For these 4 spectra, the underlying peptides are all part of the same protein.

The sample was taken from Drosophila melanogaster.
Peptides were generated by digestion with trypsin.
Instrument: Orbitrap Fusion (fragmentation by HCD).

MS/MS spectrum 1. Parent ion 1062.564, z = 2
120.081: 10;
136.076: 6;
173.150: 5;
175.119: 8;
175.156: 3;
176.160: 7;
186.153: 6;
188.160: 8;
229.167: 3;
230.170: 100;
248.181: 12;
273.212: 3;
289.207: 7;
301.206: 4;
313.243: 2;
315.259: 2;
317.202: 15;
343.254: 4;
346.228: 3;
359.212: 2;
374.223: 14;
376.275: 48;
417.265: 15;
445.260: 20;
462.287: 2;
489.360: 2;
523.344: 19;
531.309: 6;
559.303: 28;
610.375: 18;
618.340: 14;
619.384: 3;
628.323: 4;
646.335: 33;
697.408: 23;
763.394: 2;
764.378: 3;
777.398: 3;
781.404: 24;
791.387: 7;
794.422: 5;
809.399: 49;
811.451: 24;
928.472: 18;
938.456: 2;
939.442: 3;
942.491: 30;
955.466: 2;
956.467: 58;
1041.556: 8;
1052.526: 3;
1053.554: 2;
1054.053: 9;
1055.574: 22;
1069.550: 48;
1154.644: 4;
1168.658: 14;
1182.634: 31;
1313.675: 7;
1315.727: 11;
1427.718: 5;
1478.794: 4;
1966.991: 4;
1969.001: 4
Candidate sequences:
#1 (tmt)-SGANSYFLLMNSSFK(tmt): very high, 99%
Fragment matches: 230.170 -> cleaved tag, 956.467 -> b7, 809.399 -> b6, 1069.550 -> b8, 376.275 -> y1, 646.335 -> b5, 1182.634 -> b9, 942.491 -> y6, 559.303 -> b4, 781.404 -> a6, 811.451 -> y5, 697.408 -> y4, 1055.574 -> y7, 445.260 -> b3, 523.344 -> y2, 928.472 -> a7, 610.375 -> y3, 317.202 -> b1, 417.265 -> a3, 374.223 -> b2, 1168.658 -> y8, 618.340 -> a5, 1315.727 -> y9, 120.081 -> imm. F, 1054.053 -> prec-17^2, 1041.556 -> a8, 1313.675 -> b10, 791.387 -> b6-18, 289.207 -> a1, 531.309 -> a4, 136.076 -> imm. Y, 794.422 -> y5-17, 1427.718 -> b11, 628.323 -> b5-18, 1478.794 -> y10, 1154.644 -> a9, 346.228 -> a2, 939.442 -> b7-17, 1052.526 -> b8-17, 1053.554 -> prec-18^2, 938.456 -> b7-18

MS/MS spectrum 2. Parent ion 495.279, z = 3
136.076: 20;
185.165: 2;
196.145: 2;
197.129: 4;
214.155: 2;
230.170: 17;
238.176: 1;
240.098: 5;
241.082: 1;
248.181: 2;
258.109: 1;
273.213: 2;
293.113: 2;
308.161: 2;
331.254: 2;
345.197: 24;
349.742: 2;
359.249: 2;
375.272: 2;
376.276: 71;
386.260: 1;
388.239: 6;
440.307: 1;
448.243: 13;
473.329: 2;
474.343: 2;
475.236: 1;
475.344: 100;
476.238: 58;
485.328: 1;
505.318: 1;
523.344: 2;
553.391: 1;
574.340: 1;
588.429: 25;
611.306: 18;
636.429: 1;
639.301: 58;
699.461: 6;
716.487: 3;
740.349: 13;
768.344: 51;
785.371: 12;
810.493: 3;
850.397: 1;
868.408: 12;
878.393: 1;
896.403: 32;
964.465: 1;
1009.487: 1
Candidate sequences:
#1 (tmt)-DMYEQIVK(tmt): very high, 99%
Fragment matches: 475.344 -> y2, 376.276 -> y1, 639.301 -> b3, 476.238 -> b2, 768.344 -> b4, 896.403 -> b5, 588.429 -> y3, 345.197 -> b1, 136.076 -> imm. Y, 611.306 -> a3, 230.170 -> cleaved tag, 740.349 -> a4, 448.243 -> a2, 868.408 -> a5, 699.461 -> y4-17, 240.098 -> EQ-18 internal, 716.487 -> y4, 293.113 -> YE internal, 359.249 -> y1-17, 258.109 -> EQ internal, 1009.487 -> b6, 238.176 -> y2^2, 878.393 -> b5-18

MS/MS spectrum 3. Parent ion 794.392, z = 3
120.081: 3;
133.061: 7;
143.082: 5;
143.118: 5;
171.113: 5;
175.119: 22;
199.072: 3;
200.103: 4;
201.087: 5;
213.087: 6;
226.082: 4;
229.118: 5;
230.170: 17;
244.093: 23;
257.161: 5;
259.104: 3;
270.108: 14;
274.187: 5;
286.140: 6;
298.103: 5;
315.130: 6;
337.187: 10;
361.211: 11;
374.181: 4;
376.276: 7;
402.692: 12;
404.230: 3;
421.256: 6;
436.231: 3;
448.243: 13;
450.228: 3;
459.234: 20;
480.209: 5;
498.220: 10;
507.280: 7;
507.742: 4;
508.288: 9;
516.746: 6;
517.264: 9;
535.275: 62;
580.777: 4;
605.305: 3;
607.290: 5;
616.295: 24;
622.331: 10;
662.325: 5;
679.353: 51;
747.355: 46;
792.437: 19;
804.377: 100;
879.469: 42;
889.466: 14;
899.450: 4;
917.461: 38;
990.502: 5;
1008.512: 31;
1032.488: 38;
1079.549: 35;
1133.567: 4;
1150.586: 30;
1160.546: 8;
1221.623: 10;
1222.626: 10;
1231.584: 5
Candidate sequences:
#1 (tmt)-MSSPDGLDQAAAESLGNSFVR: very high, 99%
Fragment matches: 804.377 -> b6, 535.275 -> b3, 679.353 -> y6, 747.355 -> b5, 879.469 -> y8, 917.461 -> b7, 1032.488 -> b8, 1079.549 -> y10, 1008.512 -> y9, 1150.586 -> y11, 244.093 -> DQ internal, 175.119 -> y1, 792.437 -> y7, 230.170 -> cleaved tag, 270.108 -> PDG internal, 889.466 -> a7, 448.243 -> b2, 361.211 -> b1, 1222.626 -> y12 iso1, 1221.623 -> y12, 498.220 -> PDGLD internal, 622.331 -> y5, 517.264 -> b3-18, 508.288 -> y4, 1160.546 -> b9, 507.280 -> a3, 315.130 -> DQA internal, 286.140 -> DGL internal, 213.087 -> PD internal, 421.256 -> y3, 201.087 -> AE internal, 662.325 -> y6-17, 274.187 -> y2, 990.502 -> y9-18, 143.082 -> AA internal, 257.161 -> y2-17, 171.113 -> GL internal, 1231.584 -> b10, 229.118 -> LD internal, 143.118 -> GL-28 internal, 200.103 -> QA internal, 899.450 -> b7-18, 1133.567 -> y11-17, 120.081 -> imm. F, 605.305 -> y5-17, 404.230 -> y3-17, 259.104 -> GNS internal

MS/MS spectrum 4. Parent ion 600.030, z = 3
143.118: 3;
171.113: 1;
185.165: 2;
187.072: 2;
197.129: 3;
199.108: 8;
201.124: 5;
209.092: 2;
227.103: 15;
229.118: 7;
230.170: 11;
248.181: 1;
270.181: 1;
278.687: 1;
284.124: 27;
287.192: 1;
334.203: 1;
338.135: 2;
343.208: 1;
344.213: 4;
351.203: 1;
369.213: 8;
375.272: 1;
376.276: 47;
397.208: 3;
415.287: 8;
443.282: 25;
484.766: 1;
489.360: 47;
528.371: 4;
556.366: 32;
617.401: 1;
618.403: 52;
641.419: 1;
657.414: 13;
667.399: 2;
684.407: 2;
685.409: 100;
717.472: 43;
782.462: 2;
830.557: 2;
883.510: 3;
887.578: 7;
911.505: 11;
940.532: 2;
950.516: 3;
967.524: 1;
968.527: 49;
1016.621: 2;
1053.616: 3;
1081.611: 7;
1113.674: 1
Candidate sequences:
#1 (tmt)-GGVLEPEGIVEIK(tmt): very high, 99%
Fragment matches: 685.409 -> b5, 618.403 -> y3, 968.527 -> b8, 489.360 -> y2, 376.276 -> y1, 717.472 -> y4, 556.366 -> b4, 284.124 -> PEG internal, 443.282 -> b3, 227.103 -> EP internal, 657.414 -> a5, 230.170 -> cleaved tag, 911.505 -> b7, 415.287 -> a3, 199.108 -> EP-28 internal, 229.118 -> VE internal, 887.578 -> y6, 1081.611 -> b9, 201.124 -> VE-28 internal, 344.213 -> b2, 528.371 -> a4, 397.208 -> PEGI internal, 1053.616 -> a9, 143.118 -> GI-28 internal, 883.510 -> a7, 950.516 -> b8-18, 830.557 -> y5, 209.092 -> EP-18 internal, 940.532 -> a8, 782.462 -> b6, 187.072 -> EG internal, 667.399 -> b5-18, 1016.621 -> y7, 171.113 -> GI internal, 270.181 -> GVL internal, 1113.674 -> y8, 287.192 -> b1

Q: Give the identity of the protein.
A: Acetyl-CoA carboxylase, isoform A (Acc, A1Z784).